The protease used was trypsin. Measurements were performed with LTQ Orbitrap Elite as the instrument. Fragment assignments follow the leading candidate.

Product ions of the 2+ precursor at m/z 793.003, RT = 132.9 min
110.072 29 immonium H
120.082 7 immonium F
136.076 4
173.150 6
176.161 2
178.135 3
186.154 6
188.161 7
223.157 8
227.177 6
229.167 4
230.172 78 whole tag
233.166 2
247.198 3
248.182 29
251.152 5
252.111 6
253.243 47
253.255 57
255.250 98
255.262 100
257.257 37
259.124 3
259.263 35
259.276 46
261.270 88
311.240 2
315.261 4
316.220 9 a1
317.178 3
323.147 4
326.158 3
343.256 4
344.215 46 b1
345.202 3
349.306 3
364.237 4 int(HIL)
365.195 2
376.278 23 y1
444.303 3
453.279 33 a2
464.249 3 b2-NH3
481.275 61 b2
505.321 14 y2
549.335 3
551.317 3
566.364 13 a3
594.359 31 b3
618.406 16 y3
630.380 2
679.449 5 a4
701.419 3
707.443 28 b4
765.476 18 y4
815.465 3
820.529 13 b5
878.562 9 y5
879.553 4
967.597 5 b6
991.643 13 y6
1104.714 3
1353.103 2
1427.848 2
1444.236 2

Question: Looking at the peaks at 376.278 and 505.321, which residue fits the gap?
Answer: Delta = 129.043; match: glutamate (E) (residue mass 129.043).

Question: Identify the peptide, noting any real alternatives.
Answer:
#1 (tmt)-NHILLFLEK(tmt) 0.99

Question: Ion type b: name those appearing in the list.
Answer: b1, b2, b3, b4, b5 and b6.

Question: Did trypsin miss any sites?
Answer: No missed sites.

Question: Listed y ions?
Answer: y1, y2, y3, y4, y5 and y6.